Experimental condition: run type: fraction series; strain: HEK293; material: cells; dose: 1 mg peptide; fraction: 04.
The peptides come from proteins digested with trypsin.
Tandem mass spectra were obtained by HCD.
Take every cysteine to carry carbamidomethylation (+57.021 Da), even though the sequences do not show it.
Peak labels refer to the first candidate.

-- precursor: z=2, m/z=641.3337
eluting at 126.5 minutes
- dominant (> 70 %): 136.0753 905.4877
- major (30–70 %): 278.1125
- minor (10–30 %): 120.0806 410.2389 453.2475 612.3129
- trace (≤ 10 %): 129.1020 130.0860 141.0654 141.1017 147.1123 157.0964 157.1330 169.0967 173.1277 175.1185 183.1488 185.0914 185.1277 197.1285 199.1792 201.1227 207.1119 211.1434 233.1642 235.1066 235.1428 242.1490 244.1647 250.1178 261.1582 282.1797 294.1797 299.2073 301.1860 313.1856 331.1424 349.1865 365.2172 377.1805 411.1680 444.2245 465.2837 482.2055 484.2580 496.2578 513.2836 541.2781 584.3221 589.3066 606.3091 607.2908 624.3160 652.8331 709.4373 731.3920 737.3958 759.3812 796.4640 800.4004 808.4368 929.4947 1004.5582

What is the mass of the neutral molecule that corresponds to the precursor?
From (m/z − 1.00728) × 2 we get 1280.653 Da.

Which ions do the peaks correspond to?
147.1123: y1, 294.1797: y2, 365.2172: y3, 496.2578: y4, 624.3160: y5, 737.3958: y6, 808.4368: y7, 905.4877: y8, 453.2475: y8(2+), 1004.5582: y9, 278.1125: b2, 377.1805: b3, 129.1020: y1-H2O, 130.0860: y1-NH3, 607.2908: y5-NH3, 250.1178: a2, 349.1865: a3, 141.1017: int(PA-CO), 157.1330: int(AL-CO), 169.0967: int(PA), 185.1277: int(AL), 197.1285: int(VP), 242.1490: int(LQ), 282.1797: int(PAL), 313.1856: int(ALQ), 331.1424: int(QMA), 410.2389: int(PALQ), 444.2245: int(ALQM), 541.2781: int(PALQM), 612.3129: int(PALQMA), 120.0806: Imm-F, 136.0753: Imm-Y

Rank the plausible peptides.
(carb)-AYVPALQMAFK
Certainty: high, 99%

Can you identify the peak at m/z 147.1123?
mz=147.1123; ion=y1; description=the last residue (K), charge 1+

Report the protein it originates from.
DNA-dependent protein kinase catalytic subunit (PRKDC, P78527), residues 747 to 757.